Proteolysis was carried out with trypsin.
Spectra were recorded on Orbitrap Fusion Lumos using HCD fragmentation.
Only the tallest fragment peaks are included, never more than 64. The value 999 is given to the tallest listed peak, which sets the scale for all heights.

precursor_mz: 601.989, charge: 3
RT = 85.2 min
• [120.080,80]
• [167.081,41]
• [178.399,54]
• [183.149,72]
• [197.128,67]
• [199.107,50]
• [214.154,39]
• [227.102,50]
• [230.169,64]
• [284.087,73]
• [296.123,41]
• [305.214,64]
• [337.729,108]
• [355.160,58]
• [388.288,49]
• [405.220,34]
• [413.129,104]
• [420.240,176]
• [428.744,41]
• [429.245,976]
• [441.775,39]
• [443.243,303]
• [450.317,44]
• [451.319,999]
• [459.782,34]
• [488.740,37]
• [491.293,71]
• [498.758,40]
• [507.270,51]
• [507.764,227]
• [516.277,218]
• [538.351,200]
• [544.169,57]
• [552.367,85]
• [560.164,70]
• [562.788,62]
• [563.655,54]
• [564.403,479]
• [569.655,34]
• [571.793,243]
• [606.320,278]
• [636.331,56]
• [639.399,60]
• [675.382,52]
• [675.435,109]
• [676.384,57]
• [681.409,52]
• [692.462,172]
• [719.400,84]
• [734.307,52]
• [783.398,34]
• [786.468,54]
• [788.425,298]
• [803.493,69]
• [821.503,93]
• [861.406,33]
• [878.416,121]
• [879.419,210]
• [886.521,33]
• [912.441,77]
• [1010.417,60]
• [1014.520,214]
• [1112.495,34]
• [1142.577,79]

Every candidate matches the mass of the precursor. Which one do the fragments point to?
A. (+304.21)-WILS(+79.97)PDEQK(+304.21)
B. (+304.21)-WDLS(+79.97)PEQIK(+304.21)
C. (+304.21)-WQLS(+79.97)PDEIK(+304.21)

It is B, (+304.21)-WDLS(+79.97)PEQIK(+304.21). Match counts for b and y ions: 2 for A, 9 for B and 3 for C.

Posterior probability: 99%
Labelled peaks: 305.214 tag ion | 355.160 PEQ internal | 451.319 y1+ | 459.782 y5++ | 491.293 b1+ | 564.403 y2+ | 606.320 b2+ | 675.435 y3-NH3+ | 692.462 y3+ | 719.400 b3+ | 788.425 b4-H3PO4+ | 803.493 y4-H2O+ | 821.503 y4+ | 1014.520 b6-H3PO4+ | 1112.495 b6+ | 1142.577 b7-H3PO4+